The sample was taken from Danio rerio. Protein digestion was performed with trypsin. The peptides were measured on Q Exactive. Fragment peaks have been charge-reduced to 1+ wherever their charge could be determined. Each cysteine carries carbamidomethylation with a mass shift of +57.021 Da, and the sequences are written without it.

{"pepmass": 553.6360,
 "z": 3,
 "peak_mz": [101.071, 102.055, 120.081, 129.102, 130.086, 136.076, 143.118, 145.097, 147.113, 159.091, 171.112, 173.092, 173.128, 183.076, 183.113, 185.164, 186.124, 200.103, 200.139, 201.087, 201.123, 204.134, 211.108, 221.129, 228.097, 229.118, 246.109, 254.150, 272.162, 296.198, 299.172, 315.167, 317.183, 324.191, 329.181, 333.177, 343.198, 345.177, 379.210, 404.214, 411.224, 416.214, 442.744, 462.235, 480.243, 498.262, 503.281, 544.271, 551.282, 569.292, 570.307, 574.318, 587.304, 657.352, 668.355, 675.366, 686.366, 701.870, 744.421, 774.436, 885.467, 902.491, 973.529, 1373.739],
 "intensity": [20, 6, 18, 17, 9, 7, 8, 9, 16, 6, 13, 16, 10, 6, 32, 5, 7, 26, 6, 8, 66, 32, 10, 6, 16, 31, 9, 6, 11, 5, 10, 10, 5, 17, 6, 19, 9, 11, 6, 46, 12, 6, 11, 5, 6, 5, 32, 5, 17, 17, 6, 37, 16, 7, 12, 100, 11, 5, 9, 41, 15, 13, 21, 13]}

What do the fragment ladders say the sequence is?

The 3+ precursor at m/z 553.6360 corresponds to a neutral mass of 1657.886 Da.

y series read C-terminus first; origin at water plus a proton (19.018):
y1 147.113: +128.095 = K
y2 204.134: +57.021 = G
y3 333.177: +129.043 = E
y4 404.214: +71.037 = A
y5 503.281: +99.067 = V
y6 574.318: +71.037 = A
y7 675.366: +101.048 = T
y8 774.436: +99.070 = V
y9 902.491: +128.055 = Q
y10 973.529: +71.038 = A
MH+ minus the last y ion: 685.36 = an open gap

From a start of one proton (1.007), the b ions read from the N-terminal end:
b2 229.118: +228.111 = a gap (could be D + L/I, or E + V, or M + P, in either order)
b(n) 587.304: +358.186 = an open gap
b(n) 686.366: +99.062 = V
b(n) 885.467: +199.101 = a gap (could be A + Q, in either order)

Sequence with mass gaps: <228.111><358.186>VAQVTAVAEGK.

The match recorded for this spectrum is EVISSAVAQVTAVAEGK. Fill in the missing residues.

228.111: EV, 228.111 by calculation
358.186: ISSA, 358.185 by calculation
The whole peptide comes to 1657.889 Da, against 1657.886 measured.

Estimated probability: 99%
Marked peaks: y(1) +K 147.11 | y(2) +G 204.13 | y(3) +E 333.18 | y(4) +A 404.21 | y(5) +V 503.28 | y(6) +A 574.32 | y(7) +T 675.37 | y(8) +V 774.44 | y(9) +Q 902.49 | y(10) +A 973.53 | b(2) +EV 229.12 | b(6) 587.30 | b(7) +V 686.37 | b(9) +AQ 885.47 | y(1)-H2O 129.10 | y(1)-NH3 130.09 | y(2)-H2O 186.12 | y(3)-H2O 315.17 | y(7)-H2O 657.35 | y(7)-H2O++ 329.18 | y(8)-NH3++ 379.21 | y(9)-H2O++ 442.74 | b(2)-H2O 211.11 | b(3)-H2O 324.19 | b(4)-H2O 411.22 | b(6)-H2O 569.29 | b(7)-H2O 668.36 | a(1) 102.06 | a(2) 201.12 | int(AV-CO) 143.12 | int(TA-CO) 145.10 | int(AV) 171.11 | int(TA) 173.09 | int(AE-H2O) 183.08 | int(AQ) 200.10 | int(AE) 201.09 | int(SSA-H2O) 228.10 | int(SSA) 246.11 | int(VTA-H2O) 254.15 | int(VTA) 272.16 | int(VAQ) 299.17 | int(TAVA) 343.20 | int(SSAV) 345.18 | Q immonium 101.07